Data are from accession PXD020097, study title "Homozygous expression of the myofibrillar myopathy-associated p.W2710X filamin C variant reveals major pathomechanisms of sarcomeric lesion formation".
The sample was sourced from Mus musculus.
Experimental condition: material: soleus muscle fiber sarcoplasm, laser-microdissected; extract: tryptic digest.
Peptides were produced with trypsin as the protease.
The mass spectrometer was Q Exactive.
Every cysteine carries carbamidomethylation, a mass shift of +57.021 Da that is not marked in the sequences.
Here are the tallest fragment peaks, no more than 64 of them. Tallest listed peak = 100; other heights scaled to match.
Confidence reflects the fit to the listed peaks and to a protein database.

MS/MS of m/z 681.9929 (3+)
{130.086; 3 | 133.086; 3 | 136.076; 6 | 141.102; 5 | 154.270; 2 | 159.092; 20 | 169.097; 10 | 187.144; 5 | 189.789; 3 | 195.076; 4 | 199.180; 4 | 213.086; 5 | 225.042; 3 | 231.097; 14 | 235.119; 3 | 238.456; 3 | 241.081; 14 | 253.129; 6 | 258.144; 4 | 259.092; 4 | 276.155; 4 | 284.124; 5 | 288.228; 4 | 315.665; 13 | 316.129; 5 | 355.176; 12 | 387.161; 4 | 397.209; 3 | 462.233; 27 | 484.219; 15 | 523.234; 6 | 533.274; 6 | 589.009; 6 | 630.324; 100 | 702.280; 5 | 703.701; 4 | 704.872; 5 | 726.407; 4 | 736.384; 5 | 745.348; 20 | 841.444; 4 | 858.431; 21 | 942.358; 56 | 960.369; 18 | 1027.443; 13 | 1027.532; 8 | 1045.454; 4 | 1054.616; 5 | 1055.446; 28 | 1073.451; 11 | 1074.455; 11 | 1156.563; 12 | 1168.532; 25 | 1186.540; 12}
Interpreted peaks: y2 +EK = 276.155 | y3 +W = 462.233 | y4 +A = 533.274 | y5 +P = 630.324 | y5++ = 315.665 | y6 +D = 745.348 | y7 +L = 858.431 | b2 +EE = 259.092 | b7 = 960.369 | b8 +L = 1073.451 | b9 +L = 1186.540 | y1-NH3 = 130.086 | y2-H2O = 258.144 | b2-H2O = 241.081 | b7-H2O = 942.358 | b8-H2O = 1055.446 | b9-H2O = 1168.532 | a2 = 231.097 | a8 = 1045.454 | int. PA-CO = 141.102 | int. PA = 169.097 | int. DP = 213.086 | int. DPA = 284.124 | int. EW = 316.129 | int. PAW = 355.176 | int. DRD = 387.161 | int. LDPA = 397.209 | int. PAWE = 484.219 | W immonium = 159.092 | b8 iso1 = 1074.455
Matches:
* EEEWDRDLLLDPAWEK	0.99
Modifications: none
Monoisotopic mass: 2042.9585 Da
Matched intensity: 80%
From protein: Alpha-actinin-2 (Actn2, Q9JI91)
Position in protein: 23-38
Protein's organism: Mus musculus
Termini: one end was not made by the enzyme
Residues whose order the peaks leave open: E3-D7, E15-K16